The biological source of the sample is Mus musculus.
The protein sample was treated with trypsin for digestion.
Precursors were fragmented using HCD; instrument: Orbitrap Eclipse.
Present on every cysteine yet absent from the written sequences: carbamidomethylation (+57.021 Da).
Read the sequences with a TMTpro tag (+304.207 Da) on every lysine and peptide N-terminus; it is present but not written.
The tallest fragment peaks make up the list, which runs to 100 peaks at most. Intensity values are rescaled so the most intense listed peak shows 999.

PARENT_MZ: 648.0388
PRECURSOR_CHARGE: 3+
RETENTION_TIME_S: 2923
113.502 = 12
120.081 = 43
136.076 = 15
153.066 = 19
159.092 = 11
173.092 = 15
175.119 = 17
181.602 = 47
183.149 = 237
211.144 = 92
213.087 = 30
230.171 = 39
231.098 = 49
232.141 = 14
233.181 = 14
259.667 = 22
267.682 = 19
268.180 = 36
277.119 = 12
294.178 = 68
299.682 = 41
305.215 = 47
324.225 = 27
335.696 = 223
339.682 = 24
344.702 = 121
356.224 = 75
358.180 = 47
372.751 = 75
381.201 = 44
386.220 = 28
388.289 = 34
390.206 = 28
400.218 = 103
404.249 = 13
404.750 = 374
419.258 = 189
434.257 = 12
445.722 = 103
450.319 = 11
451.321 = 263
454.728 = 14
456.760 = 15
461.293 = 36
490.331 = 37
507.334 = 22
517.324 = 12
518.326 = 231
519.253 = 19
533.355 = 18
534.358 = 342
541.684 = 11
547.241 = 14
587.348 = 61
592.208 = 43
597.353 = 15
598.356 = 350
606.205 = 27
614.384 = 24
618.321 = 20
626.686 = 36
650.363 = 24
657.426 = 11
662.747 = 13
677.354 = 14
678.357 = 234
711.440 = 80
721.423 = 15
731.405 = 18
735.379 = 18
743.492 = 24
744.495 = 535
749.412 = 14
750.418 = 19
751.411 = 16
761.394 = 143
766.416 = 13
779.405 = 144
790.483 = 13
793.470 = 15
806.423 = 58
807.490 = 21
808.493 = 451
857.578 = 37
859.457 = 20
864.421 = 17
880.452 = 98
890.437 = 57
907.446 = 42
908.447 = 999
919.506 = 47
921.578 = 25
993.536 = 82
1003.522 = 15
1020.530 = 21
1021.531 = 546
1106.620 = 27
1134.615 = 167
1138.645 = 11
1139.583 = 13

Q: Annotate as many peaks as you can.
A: 451.32 = y_1 +K, 598.36 = y_2 +M[Oxidation], 299.68 = y_2^2, 711.44 = y_3 +I, 356.22 = y_3^2, 808.49 = y_4 +P, 404.75 = y_4^2, 921.58 = y_5 +L, 461.29 = y_5^2, 419.26 = b_1 +N, 518.33 = b_2 +V, 678.36 = b_3 +C, 779.41 = b_4 +T, 908.45 = b_5 +E, 1021.53 = b_6 +L, 1134.62 = b_7 +L, 534.36 = y_2-CH4SO, 267.68 = y_2-CH4SO^2, 324.23 = y_3-CH4SO^2, 744.50 = y_4-CH4SO, 790.48 = y_4-H2O, 372.75 = y_4-CH4SO^2, 857.58 = y_5-CH4SO, 761.39 = b_4-H2O, 890.44 = b_5-H2O, 1003.52 = b_6-H2O, 490.33 = a_2, 650.36 = a_3, 751.41 = a_4, 880.45 = a_5, 993.54 = a_6, 1106.62 = a_7, 183.15 = int. LP-CO, 211.14 = int. LP, 213.09 = int. TE-H2O, 231.10 = int. TE, 358.18 = int. PIM[Oxidation], 305.22 = cleaved tag

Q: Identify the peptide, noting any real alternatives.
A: NVCTELLPIM[Oxidation]K (secure, 99%)

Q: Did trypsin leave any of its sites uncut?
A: None were missed.

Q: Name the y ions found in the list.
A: y1, y2, y3, y4 and y5.